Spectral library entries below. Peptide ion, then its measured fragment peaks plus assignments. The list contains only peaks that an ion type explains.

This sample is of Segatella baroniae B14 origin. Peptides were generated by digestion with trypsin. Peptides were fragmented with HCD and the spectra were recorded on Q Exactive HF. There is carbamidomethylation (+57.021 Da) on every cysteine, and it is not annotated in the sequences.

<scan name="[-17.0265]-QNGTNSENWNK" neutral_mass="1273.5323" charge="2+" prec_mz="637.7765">
<mz_array>102.06 129.10 130.09 147.11 159.09 209.06 226.08 243.15 244.13 261.16 283.10 366.14 367.13 384.15 447.23 480.18 561.28 582.26 777.35 874.37 891.40</mz_array>
<intensity_array>176 999 302 535 115 106 527 171 119 565 124 283 147 169 283 143 667 99 530 246 322</intensity_array>
<label>"imm(E)" "y1-18" "y1-17" "y1" "imm(W)" "b2-17" "b2" "y2-18" "y2-17" "y2" "b3" "b4-18" "b4-17" "b4" "y3" "b5-18" "y4" "y10^2" "y6" "y7-17" "y7"</label>
</scan>
Confidence in the match: highly likely

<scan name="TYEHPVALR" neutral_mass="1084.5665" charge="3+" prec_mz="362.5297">
<mz_array>84.04 86.10 110.07 112.09 136.08 158.09 169.13 175.12 197.13 237.12 239.11 247.11 249.10 265.12 267.11 268.17 271.18 278.18 288.20 293.11 342.21 346.71 359.24 402.23 411.24 412.16 430.17 458.31 492.77 538.34 555.36 692.42</mz_array>
<intensity_array>173 82 455 14 365 24 84 127 40 396 46 15 237 67 248 33 17 167 27 19 22 213 168 65 45 47 122 120 93 31 999 67</intensity_array>
<label>"imm(E-18)" "imm(L/I)" "imm(H)" "imm(R-17)" "imm(Y)" "y1-17" "internal PV-28" "y1" "internal PV" "a2" "internal EH-28" "b2-18" "internal EH-18" "b2" "internal EH" "internal PVA" "y2-17" "y5^2" "y2" "internal YE" "y3-17" "y6^2" "y3" "y7-18^2" "y7^2" "internal YEH-18" "internal YEH" "y4" "y8^2" "y5-17" "y5" "y6"</label>
</scan>
Confidence in the match: almost certain

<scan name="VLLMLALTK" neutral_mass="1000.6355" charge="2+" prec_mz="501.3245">
<mz_array>72.08 84.08 86.10 104.05 129.10 130.09 147.11 157.13 185.13 185.16 199.18 213.16 215.14 217.14 227.18 230.15 245.13 248.16 286.18 298.21 316.17 326.24 343.23 358.22 361.24 399.26 429.25 432.28 471.30 545.37 658.40 676.41 771.48 789.49 902.57</mz_array>
<intensity_array>607 41 910 23 66 39 74 12 35 999 89 526 15 107 40 33 122 142 19 56 123 67 16 121 155 32 174 170 13 247 16 389 25 577 105</intensity_array>
<label>"imm(V)" "imm(K-17)" "imm(L/I)" "imm(M)" "y1-18" "y1-17" "y1" "internal LA-28" "internal LA" "a2" "internal LL-28" "b2" "internal LT" "internal LM-28" "internal LL" "y2-18" "internal LM" "y2" "internal ALT" "internal LAL" "internal MLA" "b3" "y3-18" "internal LLM" "y3" "internal LALT" "internal LMLA" "y4" "internal LLML" "y5" "y6-18" "y6" "y7-18" "y7" "y8"</label>
</scan>
Confidence in the match: almost certain

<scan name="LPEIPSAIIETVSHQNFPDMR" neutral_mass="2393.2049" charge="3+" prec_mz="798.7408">
<mz_array>175.12 183.15 199.11 211.14 227.10 238.12 243.13 256.13 306.16 312.19 322.18 340.19 369.21 425.28 453.27 482.30 518.24 611.34 665.31 761.05 779.35 787.38 843.92 879.44 907.41 922.96 962.47 962.97 971.48 1028.02 1044.47 1131.50 1230.57 1331.61 1460.66 1573.74</mz_array>
<intensity_array>68 127 115 180 551 95 36 142 534 93 54 738 204 222 144 83 166 103 58 57 144 110 71 84 157 94 56 133 999 106 169 368 132 176 262 226</intensity_array>
<label>"y1" "a2" "internal PE-28" "b2" "internal PE" "internal PSA-18" "internal EI" "internal PSA" "y2" "a3" "b3-18" "b3" "internal IPSA" "a4" "b4" "internal PSAII" "y4" "internal PSAIIE" "y5" "y20^3" "y6" "y13^2" "y14^2" "y15^2" "y7" "y16^2" "y17-18^2" "y17-17^2" "y17^2" "y18^2" "y8" "y9" "y10" "y11" "y12" "y13"</label>
</scan>
Confidence in the match: almost certain